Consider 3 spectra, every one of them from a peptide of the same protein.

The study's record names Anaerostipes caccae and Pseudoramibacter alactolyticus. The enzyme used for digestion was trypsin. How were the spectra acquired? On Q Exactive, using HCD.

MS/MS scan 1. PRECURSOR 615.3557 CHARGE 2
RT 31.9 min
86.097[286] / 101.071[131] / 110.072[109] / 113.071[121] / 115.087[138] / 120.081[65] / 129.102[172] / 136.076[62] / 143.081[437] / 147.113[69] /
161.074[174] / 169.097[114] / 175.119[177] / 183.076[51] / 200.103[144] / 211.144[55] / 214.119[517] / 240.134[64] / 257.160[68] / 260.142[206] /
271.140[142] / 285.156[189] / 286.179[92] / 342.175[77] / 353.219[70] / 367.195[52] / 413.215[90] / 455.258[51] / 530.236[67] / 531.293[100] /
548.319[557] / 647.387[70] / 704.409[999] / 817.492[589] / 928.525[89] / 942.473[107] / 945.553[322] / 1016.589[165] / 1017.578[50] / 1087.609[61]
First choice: AAAAQLGVPLYR
ID confidence: confident
Fragment annotation:
175.119	y1
548.319	y4
647.387	y5
704.409	y6
817.492	y7
945.553	y8
1016.589	y9
143.081	b2
214.119	b3
285.156	b4
413.215	b5
531.293	y4-NH3
928.525	y8-NH3
115.087	a2
257.160	a4
200.103	internal AQ
211.144	internal PL
271.140	internal AAQ
342.175	internal AAAQ
86.097	L/I immonium
101.071	Q immonium
136.076	Y immonium

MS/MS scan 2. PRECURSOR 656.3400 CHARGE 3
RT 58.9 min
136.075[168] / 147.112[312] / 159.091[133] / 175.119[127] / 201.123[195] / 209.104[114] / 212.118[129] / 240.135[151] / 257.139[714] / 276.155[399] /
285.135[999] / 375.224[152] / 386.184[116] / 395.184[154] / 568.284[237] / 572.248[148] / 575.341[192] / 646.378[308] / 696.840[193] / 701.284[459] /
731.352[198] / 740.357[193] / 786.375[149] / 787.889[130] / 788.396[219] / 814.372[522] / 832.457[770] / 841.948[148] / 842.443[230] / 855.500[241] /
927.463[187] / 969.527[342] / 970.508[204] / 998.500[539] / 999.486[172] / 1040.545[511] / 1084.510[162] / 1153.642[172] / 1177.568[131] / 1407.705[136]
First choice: HFTADELIAHWASLVEK
ID confidence: confident
Fragment annotation:
147.112	y1
276.155	y2
375.224	y3
575.341	y5
646.378	y6
832.457	y7
969.527	y8
1040.545	y9
1153.642	y10
841.948	y15++
285.135	b2
386.184	b3
572.248	b5
701.284	b6
814.372	b7
927.463	b8
998.500	b9
568.284	b10++
696.840	b12++
740.357	b13++
731.352	b13-H2O++
787.889	b14-H2O++
257.139	a2
786.375	a7
970.508	a9
201.123	internal SL
209.104	internal AH
395.184	internal AHW
159.091	W immonium
788.396	b14-H2O++ 13C
842.443	y15++ 13C

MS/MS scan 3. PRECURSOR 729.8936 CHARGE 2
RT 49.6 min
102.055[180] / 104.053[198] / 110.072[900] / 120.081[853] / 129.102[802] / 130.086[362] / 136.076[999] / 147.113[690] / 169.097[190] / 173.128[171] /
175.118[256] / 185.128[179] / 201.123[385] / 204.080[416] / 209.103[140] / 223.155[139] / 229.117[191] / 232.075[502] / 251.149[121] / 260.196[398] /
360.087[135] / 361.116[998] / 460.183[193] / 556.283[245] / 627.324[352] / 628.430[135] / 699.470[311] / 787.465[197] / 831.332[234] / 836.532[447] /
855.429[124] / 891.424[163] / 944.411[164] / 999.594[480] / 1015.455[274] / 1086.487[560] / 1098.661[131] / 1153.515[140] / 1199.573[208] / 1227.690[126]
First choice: C(cam)AEVYHALAALLK
ID confidence: confident
Fragment annotation:
147.113	y1
260.196	y2
628.430	y6
699.470	y7
836.532	y8
999.594	y9
1098.661	y10
1227.690	y11
232.075	b2
361.116	b3
460.183	b4
831.332	b7
944.411	b8
1015.455	b9
1086.487	b10
1199.573	b11
129.102	y1-H2O
130.086	y1-NH3
204.080	a2
185.128	internal AL
201.123	internal EV-CO
209.103	internal HA
229.117	internal EV
102.055	E immonium
110.072	H immonium
136.076	Y immonium

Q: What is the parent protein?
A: Enolase (eno, E6MHG6, Pseudoramibacter alactolyticus).

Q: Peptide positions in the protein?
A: AAAAQLGVPLYR (127-138), CAEVYHALAALLK (188-200), HFTADELIAHWASLVEK (272-288).

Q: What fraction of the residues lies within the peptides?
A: The peptides cover 42 of the 432 residues, i.e. 10%.